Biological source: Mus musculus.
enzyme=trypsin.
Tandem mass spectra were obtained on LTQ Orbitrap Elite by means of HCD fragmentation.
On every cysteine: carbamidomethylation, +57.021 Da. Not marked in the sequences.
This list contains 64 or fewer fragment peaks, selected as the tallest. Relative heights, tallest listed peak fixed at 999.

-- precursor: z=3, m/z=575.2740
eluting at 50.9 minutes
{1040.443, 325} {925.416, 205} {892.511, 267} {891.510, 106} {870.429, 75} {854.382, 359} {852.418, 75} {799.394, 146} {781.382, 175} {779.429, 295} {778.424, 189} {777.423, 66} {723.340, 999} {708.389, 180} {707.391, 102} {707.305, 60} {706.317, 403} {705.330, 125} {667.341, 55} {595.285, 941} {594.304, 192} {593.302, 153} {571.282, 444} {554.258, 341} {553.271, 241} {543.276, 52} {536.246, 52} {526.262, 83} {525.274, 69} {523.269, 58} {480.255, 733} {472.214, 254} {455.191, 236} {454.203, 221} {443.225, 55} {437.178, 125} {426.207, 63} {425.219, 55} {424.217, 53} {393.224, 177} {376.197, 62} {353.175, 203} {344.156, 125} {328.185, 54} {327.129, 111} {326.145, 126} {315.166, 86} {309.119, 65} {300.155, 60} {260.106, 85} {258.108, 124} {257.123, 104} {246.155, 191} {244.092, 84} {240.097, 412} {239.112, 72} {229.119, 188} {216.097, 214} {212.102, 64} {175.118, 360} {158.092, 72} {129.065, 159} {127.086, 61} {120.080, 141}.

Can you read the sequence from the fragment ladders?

Precursor: m/z 575.2740; charge: 3+; neutral mass: 1722.800 Da.

y series, read from the C-terminus, beginning at water plus a proton (19.018):
y1 175.118: +156.100 = R
y2 246.155: +71.037 = A
y3 393.224: +147.069 = F
y4 480.255: +87.031 = S
y5 595.285: +115.030 = D
y6 723.340: +128.055 = Q
y7 854.382: +131.042 = M
y8 925.416: +71.034 = A
y9 1040.443: +115.027 = D
Step from the last y ion to MH+: 683.36 = an unassigned stretch

b series, N-terminal residue first, counted from a proton (1.007):
b2 257.123: +256.116 = a gap consistent with Q + Q
b3 344.156: +87.033 = S
b4 472.214: +128.058 = Q
b5 571.282: +99.068 = V
b7 799.394: +228.112 = a gap that could be D + L/I, or E + V, or M + P
b8 870.429: +71.035 = A

Given the precursor mass, the b ion at 571.282 and the y ion at 1040.443 break bonds that are 113.09 apart: L/I

Sequence with mass gaps: <gap 256.116>SQVLDAMQDSFAR. L = Leu or Ile.

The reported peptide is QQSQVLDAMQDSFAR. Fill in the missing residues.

256.116 Da is QQ, whose residues add up to 256.117.
Peptide mass: 1722.800 Da (calculated).

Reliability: 0.99
Fragment matches:
y6+	723.340
y5+	595.285
y4+	480.255
b5+	571.282
b2-NH3+	240.097
y6-NH3+	706.317
y1+	175.118
y7+	854.382
b5-NH3+	554.258
y9+	1040.443
b4+	472.214
b5-H2O+	553.271
b4-NH3+	455.191
b4-H2O+	454.203
int QS	216.097
y8+	925.416
y2+	246.155
int LD	229.119
y3+	393.224
b7-H2O+	781.382
b7+	799.394
imm. F	120.080
b3-H2O+	326.145
y6-H2O+	705.330
b3+	344.156
b3-NH3+	327.129
b2+	257.123
int SQV	315.166
int MQ	260.106
int QD	244.092
b8+	870.429
b8-H2O+	852.418
y1-NH3+	158.092
b2-H2O+	239.112
y3-NH3+	376.197
int LDA	300.155
int QSQV	443.225
b6-NH3+	667.341
int VLD	328.185